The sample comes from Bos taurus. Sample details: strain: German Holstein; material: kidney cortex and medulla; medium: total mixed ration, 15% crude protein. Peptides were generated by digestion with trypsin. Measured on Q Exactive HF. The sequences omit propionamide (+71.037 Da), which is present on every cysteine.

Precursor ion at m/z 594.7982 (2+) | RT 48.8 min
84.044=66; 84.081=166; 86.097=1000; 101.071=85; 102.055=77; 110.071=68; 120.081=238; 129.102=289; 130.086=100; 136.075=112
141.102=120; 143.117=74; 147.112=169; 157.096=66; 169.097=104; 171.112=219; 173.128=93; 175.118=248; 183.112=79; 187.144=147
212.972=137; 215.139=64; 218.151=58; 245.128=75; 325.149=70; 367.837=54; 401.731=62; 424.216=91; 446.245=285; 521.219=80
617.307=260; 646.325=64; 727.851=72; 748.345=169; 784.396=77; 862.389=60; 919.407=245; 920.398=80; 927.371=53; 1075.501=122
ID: IGVGNMGNPMAK 99%
Mods: none | Calculated monoisotopic mass: 1187.5791 Da | Precursor error: +2.3 ppm | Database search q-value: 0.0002 | Protein: 3-hydroxyisobutyrate dehydrogenase, mitochondrial (HIBADH, Q2HJD7) | Location: 45-56 | Residues the ladder does not order: G7-N8, P9-M10
Identified fragments:
m/z 84.081: imm(K-NH3)
m/z 86.097: imm(L/I)
m/z 129.102: y1-H2O
m/z 130.086: y1-NH3
m/z 143.117: a2
m/z 147.112: y1
m/z 157.096: int. GV
m/z 171.112: b2
m/z 218.151: y2
m/z 424.216: b5-NH3
m/z 446.245: y4
m/z 617.307: y6
m/z 748.345: y7
m/z 862.389: y8
m/z 919.407: y9
m/z 1075.501: y11